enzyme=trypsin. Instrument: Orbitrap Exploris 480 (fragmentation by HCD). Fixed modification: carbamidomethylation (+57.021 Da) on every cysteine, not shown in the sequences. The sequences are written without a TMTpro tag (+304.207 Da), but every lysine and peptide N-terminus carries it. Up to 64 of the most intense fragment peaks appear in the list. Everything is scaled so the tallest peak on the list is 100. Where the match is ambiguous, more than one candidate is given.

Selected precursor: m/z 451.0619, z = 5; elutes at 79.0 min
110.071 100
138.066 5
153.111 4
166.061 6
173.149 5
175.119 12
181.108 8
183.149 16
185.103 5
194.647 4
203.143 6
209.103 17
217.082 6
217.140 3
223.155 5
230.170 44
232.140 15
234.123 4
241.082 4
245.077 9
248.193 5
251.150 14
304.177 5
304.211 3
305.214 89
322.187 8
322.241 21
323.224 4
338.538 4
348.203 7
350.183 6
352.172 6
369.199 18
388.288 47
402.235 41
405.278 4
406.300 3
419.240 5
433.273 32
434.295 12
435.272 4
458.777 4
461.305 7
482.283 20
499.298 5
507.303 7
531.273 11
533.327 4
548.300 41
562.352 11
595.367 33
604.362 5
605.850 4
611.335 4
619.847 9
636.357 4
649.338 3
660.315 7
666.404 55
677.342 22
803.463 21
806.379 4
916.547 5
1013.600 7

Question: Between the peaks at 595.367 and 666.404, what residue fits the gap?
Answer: The peaks are 71.037 apart, matching alanine (A) with residue mass 71.037.

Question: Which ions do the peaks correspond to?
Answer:
175.119	y1 +R
232.140	y2 +G
369.199	y3 +H
185.103	y3^2+
482.283	y4 +L
595.367	y5 +L
666.404	y6 +A
803.463	y7 +H
402.235	y7^2+
916.547	y8 +L
458.777	y8^2+
1013.600	y9 +P
507.303	y9^2+
338.538	y9^3+
433.273	b1 +Q
548.300	b2 +D
677.342	b3 +E
806.379	b4 +E
619.847	b5^2+ +K
352.172	y3-17
531.273	b2-17
660.315	b3-17
611.335	b5-17^2+
405.278	a1
181.108	int(HA-28)
209.103	int(HA)
217.082	int(DE-28)
223.155	int(LH-28)
245.077	int(DE)
251.150	int(LH)
322.187	int(LHA)
348.203	int(PLH)
419.240	int(PLHA)
435.272	int(LHAL)
562.352	int(EK)
110.071	H immonium
305.214	whole tag

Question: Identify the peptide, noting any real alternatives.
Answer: QDEEKPLHALLHGR
Posterior probability: 0.99

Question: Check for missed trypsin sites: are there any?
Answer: Count: 0.

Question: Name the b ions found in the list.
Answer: b1, b2, b3, b4 and b5.

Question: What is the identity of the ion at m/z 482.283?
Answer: m/z 482.283 is labelled y4, which refers to the last 4 residues (LHGR), charge 1+.

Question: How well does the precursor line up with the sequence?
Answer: Since the calculated m/z is 451.0619, the error works out to +0.1 ppm.